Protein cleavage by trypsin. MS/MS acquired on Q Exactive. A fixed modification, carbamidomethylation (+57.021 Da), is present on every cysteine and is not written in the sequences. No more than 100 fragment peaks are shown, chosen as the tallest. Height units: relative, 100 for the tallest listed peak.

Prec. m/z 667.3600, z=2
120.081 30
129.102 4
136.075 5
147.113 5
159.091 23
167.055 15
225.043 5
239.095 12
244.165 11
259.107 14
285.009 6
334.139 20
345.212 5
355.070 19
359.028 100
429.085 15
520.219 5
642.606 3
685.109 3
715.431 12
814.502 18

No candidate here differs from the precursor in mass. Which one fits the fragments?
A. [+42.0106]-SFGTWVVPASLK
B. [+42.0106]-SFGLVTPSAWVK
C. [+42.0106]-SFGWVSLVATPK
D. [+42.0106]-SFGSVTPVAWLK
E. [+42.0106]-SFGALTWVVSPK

C fits best.

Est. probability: 99%
Fragment ions: 120.081 Imm-F | 129.102 y1-18 | 147.113 y1 | 159.091 Imm-W | 244.165 y2 | 259.107 b2-18 | 334.139 b3 | 345.212 y3 | 520.219 b4 | 715.431 y7 | 814.502 y8